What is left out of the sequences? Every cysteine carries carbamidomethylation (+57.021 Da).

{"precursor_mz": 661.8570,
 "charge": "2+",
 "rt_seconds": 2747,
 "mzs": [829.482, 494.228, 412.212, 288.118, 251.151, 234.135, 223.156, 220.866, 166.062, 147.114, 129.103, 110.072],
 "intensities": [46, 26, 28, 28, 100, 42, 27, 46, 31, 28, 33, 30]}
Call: LHNEPSVQAISK (90%)
Modifications: none; Chemical formula: C57H95N17O19; Precursor mass error: +0.3 ppm; Bonds covered: 3 of 11; Source protein: RNA methylase family protein UPF0020, putative (SPD_0341, A0A0H2ZS09); Protein positions: 105-116; Taxon: Streptococcus pneumoniae; Neutral mass: 1321.699 Da; Order taken from the database: L1-H2, N3-E4, P5-S11
Peak identities: imm H at 110.072, y1-H2O+ at 129.103, y1+ at 147.114, a2+ at 223.156, b2+ at 251.151, b4+ at 494.228, y8+ at 829.482

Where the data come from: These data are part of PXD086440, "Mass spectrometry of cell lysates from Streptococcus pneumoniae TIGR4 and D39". Organisms in this study: Streptococcus pneumoniae TIGR4 and Streptococcus pneumoniae D39. The protease here was trypsin. The instrument was Q Exactive HF.